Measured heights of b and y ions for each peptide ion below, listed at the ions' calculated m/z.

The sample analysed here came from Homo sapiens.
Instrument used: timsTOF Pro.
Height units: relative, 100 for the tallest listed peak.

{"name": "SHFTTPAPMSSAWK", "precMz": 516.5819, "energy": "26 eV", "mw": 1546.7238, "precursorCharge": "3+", "mass": [333.192,336.161,371.680,372.167,403.697,473.214,491.261,529.242,574.262,578.293,588.790,671.315,709.334,742.352,806.387,877.424,974.476], "ab": [51.8,50.6,34.5,54.2,27.4,11.3,48.2,28.6,68.5,43.5,38.1,29.8,39.3,100.0,81.0,6.5,26.8], "ann": ["y2","b6²⁺","b7²⁺","b3","y7²⁺","b4","y4","b10²⁺","b5","y5","y11²⁺","b6","y6","b7","y7","y8","y9"]}

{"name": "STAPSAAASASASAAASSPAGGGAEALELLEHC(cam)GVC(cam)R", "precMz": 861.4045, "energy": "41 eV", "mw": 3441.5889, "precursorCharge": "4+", "mass": [491.239,586.283,636.795,651.270,657.320,693.337,788.329,885.917,917.372,949.946,973.458,998.472,1030.456,1272.582,1314.611,1360.634,1385.666], "ab": [48.6,81.9,82.8,64.8,61.9,77.1,55.2,71.4,65.7,95.2,72.4,100.0,61.0,31.4,84.7,9.5,21.9], "ann": ["y4","b7","y10²⁺","y5","b8","y11²⁺","y6","y16²⁺","y7","y18²⁺","b12","y19²⁺","y8","y10","y27²⁺","b17","y11"]}

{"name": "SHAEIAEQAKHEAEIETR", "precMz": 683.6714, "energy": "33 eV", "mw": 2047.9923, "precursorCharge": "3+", "mass": [225.098,276.167,296.135,405.209,425.178,492.741,518.293,538.262,556.788,601.799,609.299,647.336,656.336,666.321,718.373,738.342,756.376,812.918,822.902,847.416,866.400,877.439,912.958,937.437,937.948,981.487,984.474,1065.532,1112.569], "ab": [51.3,32.9,37.3,14.0,4.8,68.0,55.3,27.6,33.8,55.3,8.8,21.5,36.8,27.2,100.0,46.9,46.0,42.1,52.6,20.2,38.6,35.5,60.1,24.1,17.1,24.6,34.6,10.5,19.3], "ann": ["b2","y2","b3","y3","b4","y8²⁺","y4","b5","y9²⁺","b11²⁺","b6","y5","y11²⁺","b12²⁺","y6","b7","y13²⁺","y14²⁺","b15²⁺","y7","b8","y15²⁺","y16²⁺","b9","b17²⁺","y17²⁺","y8","b10","y9"]}

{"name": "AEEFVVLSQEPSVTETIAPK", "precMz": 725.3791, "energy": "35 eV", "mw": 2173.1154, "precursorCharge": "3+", "mass": [244.166,315.203,330.130,428.287,477.198,521.793,529.334,576.266,586.314,650.343,658.377,675.335,693.859,750.401,759.425,788.419,858.493,945.525,1042.578,1132.552,1386.711], "ab": [19.4,70.9,57.5,41.8,56.0,38.8,76.1,42.5,50.7,47.8,76.1,30.6,38.1,44.0,68.7,41.8,86.6,56.0,100.0,33.6,21.6], "ann": ["y2","y3","b3","y4","b4","y10²⁺","y5","b5","y11²⁺","y12²⁺","y6","b6","y13²⁺","y14²⁺","y7","b7","y8","y9","y10","b10","y13"]}

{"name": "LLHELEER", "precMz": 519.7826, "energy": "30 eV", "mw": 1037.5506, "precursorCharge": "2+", "mass": [304.162,364.234,433.204,493.277,546.288,675.331,735.404,812.390,925.474], "ab": [100.0,3.8,39.7,26.5,57.7,56.8,9.4,30.8,4.3], "ann": ["y2","b3","y3","b4","y4","y5","b6","y6","y7"]}

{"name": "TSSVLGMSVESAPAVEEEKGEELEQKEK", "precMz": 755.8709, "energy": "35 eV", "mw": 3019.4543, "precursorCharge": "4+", "mass": [276.155,375.187,404.250,452.243,488.271,532.309,545.275,545.293,609.322,661.352,676.333,738.365,763.365,774.436,802.886,852.420,887.939,903.478,936.465,971.984,991.477,1015.500,1032.521,1080.021,1089.542,1129.555,1173.071,1217.637,1475.722,1604.765], "ab": [44.2,48.6,22.5,31.7,71.5,32.9,26.5,17.3,35.7,33.7,16.5,31.7,36.5,17.3,47.4,60.6,52.2,43.8,100.0,33.3,8.8,53.8,29.7,37.4,36.9,43.4,18.1,17.7,22.5,4.0], "ann": ["y2","b4","y3","y7²⁺","b5","y4","y9²⁺","b6","y10²⁺","y5","b7","y12²⁺","b8","y6","y13²⁺","y14²⁺","y15²⁺","y7","y16²⁺","y17²⁺","b10","y18²⁺","y8","y19²⁺","y9","y20²⁺","y21²⁺","y10","y12","y13"]}

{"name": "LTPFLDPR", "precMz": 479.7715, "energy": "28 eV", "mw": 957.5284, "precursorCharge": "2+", "mass": [272.172,387.199,500.283,572.344,647.351,744.404,845.452], "ab": [100.0,65.8,33.7,29.9,46.2,63.6,47.3], "ann": ["y2","y3","y4","b5","y5","y6","y7"]}

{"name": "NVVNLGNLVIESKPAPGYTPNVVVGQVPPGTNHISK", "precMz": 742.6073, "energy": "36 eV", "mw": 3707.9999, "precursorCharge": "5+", "mass": [313.187,347.229,427.230,475.756,484.288,525.291,540.314,598.331,667.365,711.378,756.400,823.467,824.462,853.453,922.505,923.531,933.510,950.505,1049.574,1234.654], "ab": [50.6,43.4,76.3,100.0,65.8,37.5,59.9,15.1,13.8,61.2,26.3,29.6,36.8,46.7,43.4,27.0,53.3,65.8,12.5,23.0], "ann": ["b3","y3","b4","y9²⁺","y4","y10²⁺","b5","y5","y13²⁺","b7","y7","b16²⁺","b8","y8","y18²⁺","b9","b18²⁺","y9","y10","y12"]}

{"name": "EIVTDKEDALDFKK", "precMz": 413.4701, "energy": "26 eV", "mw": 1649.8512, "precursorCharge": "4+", "mass": [211.642,269.155,275.208,422.276,537.303,547.298,604.812,650.387,655.335,721.424,836.451,965.494,1093.589], "ab": [85.7,70.6,58.0,65.5,57.1,46.2,92.4,36.1,70.6,100.0,33.6,7.6,40.3], "ann": ["y3²⁺","y4²⁺","y2","y3","y4","y9²⁺","y10²⁺","y5","y11²⁺","y6","y7","y8","y9"]}

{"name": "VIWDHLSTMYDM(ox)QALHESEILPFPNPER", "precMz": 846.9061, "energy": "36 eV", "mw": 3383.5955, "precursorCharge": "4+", "mass": [306.659,380.193,401.214,428.719,485.261,514.266,515.257,612.310,651.325,759.378,764.409,854.379,856.431,938.981,969.515,1070.012,1087.488,1152.009,1208.551,1265.093], "ab": [83.8,40.6,60.8,43.2,38.5,50.0,43.2,89.2,54.7,60.2,30.4,57.4,100.0,41.9,38.5,65.5,77.7,41.9,69.6,40.6], "ann": ["y5²⁺","y6²⁺","y3","y7²⁺","y8²⁺","b4","y4","y5","b5","y6","b6","b14²⁺","y7","y16²⁺","y8","y18²⁺","b18²⁺","b19²⁺","b20²⁺","b21²⁺"]}

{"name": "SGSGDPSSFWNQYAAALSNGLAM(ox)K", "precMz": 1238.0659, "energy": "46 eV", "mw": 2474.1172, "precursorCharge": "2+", "mass": [294.148,535.291,588.226,675.258,736.366,822.326,849.450,920.487,1062.561,1413.571], "ab": [65.2,54.4,29.5,36.6,33.9,100.0,39.3,43.8,51.8,43.8], "ann": ["y2","y5","b7","b8","y7","b9","y8","y9","y11","b13"]}

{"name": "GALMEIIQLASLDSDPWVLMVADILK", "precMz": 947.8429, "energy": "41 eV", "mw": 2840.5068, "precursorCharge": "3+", "mass": [242.150,373.190,373.281,488.308,502.233,559.345,615.317,642.873,658.413,700.386,728.401,789.454,856.460,902.538,969.544,1001.606,1040.581,1127.613,1187.686,1240.697,1284.738,1399.765,1486.797], "ab": [85.1,20.8,36.3,24.4,81.5,100.0,59.5,81.0,94.0,73.2,28.6,11.9,28.6,100.0,11.3,31.5,22.6,42.8,12.5,23.8,30.3,67.9,20.8], "ann": ["b3","b4","y3","y4","b5","y5","b6","y11²⁺","y6","y12²⁺","b7","y7","b8","y8","b9","y9","b10","b11","y10","b12","y11","y12","y13"]}